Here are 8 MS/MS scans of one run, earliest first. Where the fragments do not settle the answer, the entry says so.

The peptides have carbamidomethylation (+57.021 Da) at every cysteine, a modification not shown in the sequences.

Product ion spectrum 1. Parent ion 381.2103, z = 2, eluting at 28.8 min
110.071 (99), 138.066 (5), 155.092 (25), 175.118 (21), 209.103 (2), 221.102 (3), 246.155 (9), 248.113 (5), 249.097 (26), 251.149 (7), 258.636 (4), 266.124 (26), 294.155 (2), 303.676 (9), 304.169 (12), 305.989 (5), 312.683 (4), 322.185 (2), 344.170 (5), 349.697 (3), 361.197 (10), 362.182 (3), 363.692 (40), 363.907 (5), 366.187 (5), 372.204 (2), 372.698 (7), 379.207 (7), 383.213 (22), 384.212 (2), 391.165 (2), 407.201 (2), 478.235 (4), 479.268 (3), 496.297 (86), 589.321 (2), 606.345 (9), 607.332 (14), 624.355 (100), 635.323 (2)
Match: HQLHAR
Probability: 0.98
From protein: 26S proteasome non-ATPase regulatory subunit 9 (PSMD9, O00233); Stretches of unproven order: none
Annotated peaks: 175.12 is y1; 246.16 is y2; 383.21 is y3; 496.30 is y4; 624.36 is y5; 312.68 is y5++; 266.12 is b2; 379.21 is b3; 258.64 is b4++; 294.16 is b5++; 366.19 is y3-NH3; 479.27 is y4-NH3; 607.33 is y5-NH3; 304.17 is y5-NH3++; 248.11 is b2-H2O; 249.10 is b2-NH3; 361.20 is b3-H2O; 362.18 is b3-NH3; 372.20 is parent-H2O++; 372.70 is parent-NH3++; 209.10 is int HA; 251.15 is int LH; 322.19 is int LHA; 110.07 is immonium H

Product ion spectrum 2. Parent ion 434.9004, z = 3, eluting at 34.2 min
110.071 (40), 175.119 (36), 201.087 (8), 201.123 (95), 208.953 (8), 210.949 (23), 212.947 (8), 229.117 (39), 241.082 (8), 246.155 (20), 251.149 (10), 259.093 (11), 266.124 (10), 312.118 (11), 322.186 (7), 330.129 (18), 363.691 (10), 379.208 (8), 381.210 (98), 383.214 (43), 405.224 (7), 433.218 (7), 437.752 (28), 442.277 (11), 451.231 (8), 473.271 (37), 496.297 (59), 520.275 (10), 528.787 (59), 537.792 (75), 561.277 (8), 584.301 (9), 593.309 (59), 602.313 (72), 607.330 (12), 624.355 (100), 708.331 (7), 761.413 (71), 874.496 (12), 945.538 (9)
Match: VEEALHQLHAR
Probability: 0.99
From protein: 26S proteasome non-ATPase regulatory subunit 9 (PSMD9, O00233); Stretches of unproven order: none
Annotated peaks: 175.12 is y1; 246.16 is y2; 383.21 is y3; 496.30 is y4; 624.36 is y5; 761.41 is y6; 381.21 is y6++; 874.50 is y7; 437.75 is y7++; 945.54 is y8; 473.27 is y8++; 537.79 is y9++; 602.31 is y10++; 229.12 is b2; 607.33 is y5-NH3; 528.79 is y9-H2O++; 593.31 is y10-H2O++; 201.12 is a2; 201.09 is int EA; 241.08 is int EE-H2O; 251.15 is int LH; 259.09 is int EE; 266.12 is int HQ; 312.12 is int EEA-H2O; 322.19 is int ALH; 330.13 is int EEA; 379.21 is int LHQ; 451.23 is int EALH; 110.07 is immonium H

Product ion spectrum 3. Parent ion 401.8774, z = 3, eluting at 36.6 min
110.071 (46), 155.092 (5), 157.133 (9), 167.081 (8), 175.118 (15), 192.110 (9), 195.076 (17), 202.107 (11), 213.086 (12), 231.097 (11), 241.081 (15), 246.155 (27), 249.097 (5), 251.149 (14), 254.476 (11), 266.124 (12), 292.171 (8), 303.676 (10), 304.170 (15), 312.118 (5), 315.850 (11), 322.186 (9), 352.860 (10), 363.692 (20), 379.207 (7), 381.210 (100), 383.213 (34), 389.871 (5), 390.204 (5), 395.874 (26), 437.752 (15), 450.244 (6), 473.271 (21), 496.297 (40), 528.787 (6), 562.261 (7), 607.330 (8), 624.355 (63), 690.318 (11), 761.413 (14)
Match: EEALHQLHAR
Probability: 0.99
From protein: 26S proteasome non-ATPase regulatory subunit 9 (PSMD9, O00233); Stretches of unproven order: none
Annotated peaks: 175.12 is y1; 246.16 is y2; 383.21 is y3; 192.11 is y3++; 496.30 is y4; 624.36 is y5; 761.41 is y6; 381.21 is y6++; 437.75 is y7++; 292.17 is y7+++; 473.27 is y8++; 315.85 is y8+++; 607.33 is y5-NH3; 304.17 is y5-NH3++; 528.79 is y9-H2O++; 241.08 is b2-H2O; 312.12 is b3-H2O; 562.26 is b5-H2O; 690.32 is b6-H2O; 231.10 is a2; 395.87 is parent-H2O+++; 251.15 is int LH; 266.12 is int HQ; 322.19 is int ALH; 379.21 is int LHQ; 450.24 is int ALHQ; 110.07 is immonium H

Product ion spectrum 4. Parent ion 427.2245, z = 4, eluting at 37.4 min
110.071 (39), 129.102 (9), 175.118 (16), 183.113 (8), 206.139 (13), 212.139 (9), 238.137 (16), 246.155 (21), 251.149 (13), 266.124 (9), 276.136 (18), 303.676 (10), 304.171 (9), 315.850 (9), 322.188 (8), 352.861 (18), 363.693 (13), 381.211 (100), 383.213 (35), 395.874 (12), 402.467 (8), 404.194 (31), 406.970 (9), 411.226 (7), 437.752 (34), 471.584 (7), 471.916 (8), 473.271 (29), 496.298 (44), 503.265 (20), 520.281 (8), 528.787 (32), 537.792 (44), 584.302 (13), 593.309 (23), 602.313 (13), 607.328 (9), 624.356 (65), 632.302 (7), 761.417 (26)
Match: M[+15.9949]KQVEEALHQLHAR
Probability: 0.99
From protein: 26S proteasome non-ATPase regulatory subunit 9 (PSMD9, O00233); Stretches of unproven order: none
Annotated peaks: 175.12 is y1; 246.16 is y2; 383.21 is y3; 496.30 is y4; 624.36 is y5; 761.42 is y6; 381.21 is y6++; 437.75 is y7++; 473.27 is y8++; 315.85 is y8+++; 537.79 is y9++; 602.31 is y10++; 520.28 is y13+++; 276.14 is b2; 404.19 is b3; 503.27 is b4; 632.30 is b5; 607.33 is y5-NH3; 304.17 is y5-NH3++; 528.79 is y9-H2O++; 593.31 is y10-H2O++; 212.14 is b2-CH4SO; 411.23 is parent-CH4SO++++; 251.15 is int LH; 266.12 is int HQ; 322.19 is int ALH; 110.07 is immonium H

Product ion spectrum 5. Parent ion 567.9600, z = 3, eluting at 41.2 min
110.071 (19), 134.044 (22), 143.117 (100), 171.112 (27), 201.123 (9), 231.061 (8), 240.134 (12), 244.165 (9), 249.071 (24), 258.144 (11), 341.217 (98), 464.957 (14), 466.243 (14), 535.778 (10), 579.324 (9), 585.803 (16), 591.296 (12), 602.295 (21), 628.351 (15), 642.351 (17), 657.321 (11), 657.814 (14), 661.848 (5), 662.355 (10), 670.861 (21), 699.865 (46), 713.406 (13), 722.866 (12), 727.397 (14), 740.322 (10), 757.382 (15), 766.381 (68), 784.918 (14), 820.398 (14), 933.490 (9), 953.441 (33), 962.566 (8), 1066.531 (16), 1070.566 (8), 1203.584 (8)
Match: GLSLQHIGRPHSGIDD
Probability: 0.99
From protein: ERI1 exoribonuclease 3 (ERI3, O43414); Stretches of unproven order: G1-L2, L4-Q5, G8-R9, P10-S12
Annotated peaks: 134.04 is y1; 249.07 is y2; 740.32 is y7; 953.44 is y9; 1066.53 is y10; 1203.58 is y11; 602.30 is y11++; 722.87 is y13++; 766.38 is y14++; 171.11 is b2; 258.14 is b3; 642.35 is b12++; 670.86 is b13++; 727.40 is b14++; 784.92 is b15++; 231.06 is y2-H2O; 657.32 is y12-H2O++; 657.81 is y12-NH3++; 757.38 is y14-H2O++; 240.13 is b3-H2O; 143.12 is a2; 201.12 is int LS; 466.24 is int SLQH; 110.07 is immonium H

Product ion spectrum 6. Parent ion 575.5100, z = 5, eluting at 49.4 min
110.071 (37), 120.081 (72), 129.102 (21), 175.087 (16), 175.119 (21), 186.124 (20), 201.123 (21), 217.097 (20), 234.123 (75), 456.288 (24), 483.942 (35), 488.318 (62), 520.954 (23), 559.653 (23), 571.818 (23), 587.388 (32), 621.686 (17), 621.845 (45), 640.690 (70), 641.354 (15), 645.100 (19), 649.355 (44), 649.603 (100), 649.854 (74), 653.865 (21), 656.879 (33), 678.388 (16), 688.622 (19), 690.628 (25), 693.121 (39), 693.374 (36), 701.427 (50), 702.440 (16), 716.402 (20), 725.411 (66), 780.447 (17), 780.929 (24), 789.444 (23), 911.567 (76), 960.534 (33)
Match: NFQSLHNIGSVVQHSEGKPLNVTVIR
Probability: 0.99
From protein: 26S proteasome non-ATPase regulatory subunit 9 (PSMD9, O00233); Stretches of unproven order: N1-H6, S10-V11, S15-K18, P19-L20, T23-I25
Annotated peaks: 175.12 is y1; 488.32 is y4; 587.39 is y5; 701.43 is y6; 911.57 is y8; 456.29 is y8++; 656.88 is y12++; 725.41 is y13++; 483.94 is y13+++; 789.44 is y14++; 559.65 is y15+++; 621.69 is y17+++; 960.53 is y18++; 640.69 is y18+++; 678.39 is y19+++; 716.40 is y20+++; 780.93 is y14-NH3++; 234.12 is a2; 186.12 is int GK; 201.12 is int SL; 110.07 is immonium H; 120.08 is immonium F

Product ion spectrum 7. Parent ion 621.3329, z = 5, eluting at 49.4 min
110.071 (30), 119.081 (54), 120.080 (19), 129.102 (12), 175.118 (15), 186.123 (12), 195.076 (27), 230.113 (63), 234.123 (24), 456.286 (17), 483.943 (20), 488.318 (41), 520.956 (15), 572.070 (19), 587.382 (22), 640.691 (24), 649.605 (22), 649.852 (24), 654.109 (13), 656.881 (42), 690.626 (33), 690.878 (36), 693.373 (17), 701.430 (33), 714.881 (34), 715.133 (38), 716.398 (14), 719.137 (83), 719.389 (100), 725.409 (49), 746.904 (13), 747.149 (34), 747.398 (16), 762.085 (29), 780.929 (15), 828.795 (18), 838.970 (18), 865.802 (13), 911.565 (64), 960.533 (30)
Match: TQNFQSLHNIGSVVQHSEGKPLNVTVIR
Probability: 0.90
From protein: 26S proteasome non-ATPase regulatory subunit 9 (PSMD9, O00233); Stretches of unproven order: T1-Q2, N3-Q5, S6-L7, N9-I10, G11-V13, V14-Q15, S17-K20, P21-L22, T25-I27
Annotated peaks: 175.12 is y1; 488.32 is y4; 587.38 is y5; 701.43 is y6; 911.57 is y8; 456.29 is y8++; 656.88 is y12++; 725.41 is y13++; 483.94 is y13+++; 838.97 is y15++; 960.53 is y18++; 640.69 is y18+++; 716.40 is y20+++; 762.09 is y21+++; 828.80 is y23+++; 230.11 is b2; 780.93 is y14-NH3++; 186.12 is int GK; 110.07 is immonium H; 120.08 is immonium F

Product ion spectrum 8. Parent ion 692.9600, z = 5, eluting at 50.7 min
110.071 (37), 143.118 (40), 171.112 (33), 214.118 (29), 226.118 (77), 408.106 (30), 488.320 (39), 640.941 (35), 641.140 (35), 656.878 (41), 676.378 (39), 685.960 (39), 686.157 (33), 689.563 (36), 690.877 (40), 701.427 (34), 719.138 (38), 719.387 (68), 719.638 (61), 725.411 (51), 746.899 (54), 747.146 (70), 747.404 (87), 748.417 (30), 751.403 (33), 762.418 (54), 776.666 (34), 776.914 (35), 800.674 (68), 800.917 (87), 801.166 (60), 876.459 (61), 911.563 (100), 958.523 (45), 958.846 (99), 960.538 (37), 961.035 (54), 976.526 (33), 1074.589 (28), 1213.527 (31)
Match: GSVNTQNFQSLHN[+0.9840]IGSVVQHSEGKPLNVTVIR
Probability: 0.55
Lower-ranked matches: GSVNTQNFQSLHNIGSVVQ[+0.9840]HSEGKPLNVTVIR (0.15)
These differ only in where the modification sits.
Annotated peaks (best match): 488.32 is y4; 701.43 is y6; 911.56 is y8; 656.88 is y12++; 725.41 is y13++; 960.54 is y18++; 1074.59 is y20++; 762.42 is y21+++; 958.85 is y26+++; 226.12 is b3-H2O; 689.56 is parent-NH3^5; 110.07 is immonium H; 961.04 is y18++ 13C

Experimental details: Biological source: Homo sapiens. Peptides were fragmented with HCD.